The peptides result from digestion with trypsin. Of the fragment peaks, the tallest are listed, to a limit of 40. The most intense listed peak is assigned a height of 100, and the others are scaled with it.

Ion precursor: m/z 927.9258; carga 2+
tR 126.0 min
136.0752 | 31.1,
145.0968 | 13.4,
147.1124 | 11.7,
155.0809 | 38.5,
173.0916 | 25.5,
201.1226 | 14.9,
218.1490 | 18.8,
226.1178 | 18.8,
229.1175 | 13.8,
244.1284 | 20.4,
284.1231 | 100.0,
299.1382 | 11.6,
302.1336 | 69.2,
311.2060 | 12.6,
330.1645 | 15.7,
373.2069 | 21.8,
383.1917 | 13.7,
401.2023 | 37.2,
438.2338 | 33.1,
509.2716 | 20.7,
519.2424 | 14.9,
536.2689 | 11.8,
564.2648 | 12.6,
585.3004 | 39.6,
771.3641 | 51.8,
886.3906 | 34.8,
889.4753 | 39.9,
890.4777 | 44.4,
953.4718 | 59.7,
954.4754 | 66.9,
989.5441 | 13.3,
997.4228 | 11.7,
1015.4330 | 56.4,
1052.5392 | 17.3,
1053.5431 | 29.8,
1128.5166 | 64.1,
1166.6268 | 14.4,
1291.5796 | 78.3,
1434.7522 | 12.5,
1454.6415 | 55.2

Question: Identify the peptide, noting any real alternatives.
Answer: {"ATEVYYLEDGEFGYAK": "99%"}

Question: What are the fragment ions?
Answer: 136.0752 -> imm Y | 145.0968 -> a2 | 147.1124 -> y1 | 155.0809 -> b2-H2O | 173.0916 -> b2 | 201.1226 -> y2-NH3 | 218.1490 -> y2 | 229.1175 -> internal EV | 284.1231 -> b3-H2O | 302.1336 -> b3 | 330.1645 -> internal TEV | 373.2069 -> a4 | 383.1917 -> b4-H2O | 401.2023 -> b4 | 438.2338 -> y4 | 536.2689 -> a5 | 564.2648 -> b5 | 585.3004 -> y5 | 771.3641 -> y7 | 886.3906 -> y8 | 997.4228 -> y9-H2O | 1015.4330 -> y9 | 1128.5166 -> y10 | 1291.5796 -> y11 | 1454.6415 -> y12

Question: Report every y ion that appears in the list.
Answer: y1, y2, y4, y5, y7, y8, y9, y10, y11 and y12.

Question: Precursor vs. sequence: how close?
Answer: We calculate m/z 927.9253, so the error is +0.6 ppm.

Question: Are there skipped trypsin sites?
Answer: Missed sites: 0.